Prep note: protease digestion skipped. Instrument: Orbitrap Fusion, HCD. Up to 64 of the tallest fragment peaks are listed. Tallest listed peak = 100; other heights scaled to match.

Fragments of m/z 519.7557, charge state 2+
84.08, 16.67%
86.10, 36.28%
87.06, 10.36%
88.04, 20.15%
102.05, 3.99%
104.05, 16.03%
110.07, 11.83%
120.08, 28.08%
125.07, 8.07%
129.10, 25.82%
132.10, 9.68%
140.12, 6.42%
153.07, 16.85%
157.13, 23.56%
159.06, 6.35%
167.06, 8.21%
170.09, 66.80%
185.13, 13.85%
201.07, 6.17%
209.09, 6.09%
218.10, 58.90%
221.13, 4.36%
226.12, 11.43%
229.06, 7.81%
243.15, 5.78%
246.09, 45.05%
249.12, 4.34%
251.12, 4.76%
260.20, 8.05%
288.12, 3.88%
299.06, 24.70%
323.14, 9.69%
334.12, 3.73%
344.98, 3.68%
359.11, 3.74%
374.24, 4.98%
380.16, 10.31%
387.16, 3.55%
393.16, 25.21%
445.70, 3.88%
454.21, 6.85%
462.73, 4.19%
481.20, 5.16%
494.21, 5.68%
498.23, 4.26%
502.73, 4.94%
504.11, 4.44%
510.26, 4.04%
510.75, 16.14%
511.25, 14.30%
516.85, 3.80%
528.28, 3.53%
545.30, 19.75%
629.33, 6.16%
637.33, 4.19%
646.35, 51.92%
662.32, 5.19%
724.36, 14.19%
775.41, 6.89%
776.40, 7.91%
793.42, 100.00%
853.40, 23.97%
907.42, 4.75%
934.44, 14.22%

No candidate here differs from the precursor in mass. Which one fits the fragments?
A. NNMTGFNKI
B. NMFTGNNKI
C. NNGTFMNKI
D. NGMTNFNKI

Candidate B, NMFTGNNKI. Ion matches (b and y): 6 for A, 12 for B, 7 for C and 6 for D.

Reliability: high, 98%
Peaks accounted for:
- y7, 793.42
- a2, 218.10
- y6, 646.35
- b2, 246.09
- imm(L/I), 86.10
- imm(F), 120.08
- b3, 393.16
- y5, 545.30
- imm(K-NH3), 84.08
- precursor-H2O^2, 510.75
- imm(M), 104.05
- precursor-NH3^2, 511.25
- a1, 87.06
- y1, 132.10
- y2, 260.20
- y7-NH3, 776.40
- b2-NH3, 229.06
- y7-H2O, 775.41
- b8^2, 454.21
- y6-NH3, 629.33
- int NK, 243.15
- b4, 494.21
- y3, 374.24
- b8, 907.42
- int FT-CO, 221.13
- int FT, 249.12
- y8^2, 462.73
- b8-NH3^2, 445.70
- int TGNN, 387.16
- y5-NH3, 528.28